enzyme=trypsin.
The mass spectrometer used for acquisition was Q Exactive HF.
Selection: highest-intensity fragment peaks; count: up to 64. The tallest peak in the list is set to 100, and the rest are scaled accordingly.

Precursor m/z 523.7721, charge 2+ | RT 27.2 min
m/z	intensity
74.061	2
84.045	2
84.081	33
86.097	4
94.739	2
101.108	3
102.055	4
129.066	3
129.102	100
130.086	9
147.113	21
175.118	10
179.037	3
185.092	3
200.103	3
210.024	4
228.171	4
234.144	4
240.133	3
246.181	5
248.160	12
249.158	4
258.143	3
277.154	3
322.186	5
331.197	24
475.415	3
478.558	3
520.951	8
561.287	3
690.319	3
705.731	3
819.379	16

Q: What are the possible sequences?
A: VKEETEPSK
Confidence: firm, 99%
Lower-ranked matches: nothing close

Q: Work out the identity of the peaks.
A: y1 147.113, y2 234.144, y3 331.197, y5 561.287, y7 819.379, b2 228.171, y1-H2O 129.102, y1-NH3 130.086, imm T 74.061, imm E-H2O 84.045, imm K-NH3 84.081, imm K 101.108, imm E 102.055